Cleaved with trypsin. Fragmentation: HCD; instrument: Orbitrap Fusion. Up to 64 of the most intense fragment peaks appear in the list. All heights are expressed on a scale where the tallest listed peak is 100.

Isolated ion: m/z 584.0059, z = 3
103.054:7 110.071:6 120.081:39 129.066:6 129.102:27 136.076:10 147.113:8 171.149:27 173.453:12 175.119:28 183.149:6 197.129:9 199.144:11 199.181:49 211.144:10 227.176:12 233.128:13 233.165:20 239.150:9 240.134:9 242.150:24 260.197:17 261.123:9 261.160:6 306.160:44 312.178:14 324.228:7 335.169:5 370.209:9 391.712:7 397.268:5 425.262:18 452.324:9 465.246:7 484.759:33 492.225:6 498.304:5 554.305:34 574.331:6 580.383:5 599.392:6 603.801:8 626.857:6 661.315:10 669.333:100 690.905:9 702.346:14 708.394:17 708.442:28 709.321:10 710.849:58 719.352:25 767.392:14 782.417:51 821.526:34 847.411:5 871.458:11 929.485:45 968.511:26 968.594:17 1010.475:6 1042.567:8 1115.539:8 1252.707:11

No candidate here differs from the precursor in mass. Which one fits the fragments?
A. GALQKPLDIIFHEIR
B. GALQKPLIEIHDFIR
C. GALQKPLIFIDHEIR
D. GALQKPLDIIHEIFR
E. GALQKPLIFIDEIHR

Candidate E: GALQKPLIFIDEIHR. Compare the matched b and y ions: 11 for A, 13 for B, 19 for C, 10 for D and 21 for E.

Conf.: very strong, 99%
Fragment annotation:
ion	m/z
y5	669.333
y6	782.417
int(LI-CO)	199.181
y7	929.485
imm F	120.081
y4	554.305
b8	821.526
b7	708.442
y1	175.119
b3	242.150
int(IF-CO)	233.165
y3	425.262
b9	968.594
y2	312.178
int(LI)	227.176
y10	1252.707
int(PL)	211.144
int(KPLI)	452.324
b4	370.209
y11(2+)	690.905
y8	1042.567
y6(2+)	391.712
y7(2+)	465.246
int(PLI)	324.228
b2	129.066
imm H	110.071
int(IF)	261.160
y10(2+)	626.857
int(PL-CO)	183.149
y5(2+)	335.169
b5	498.304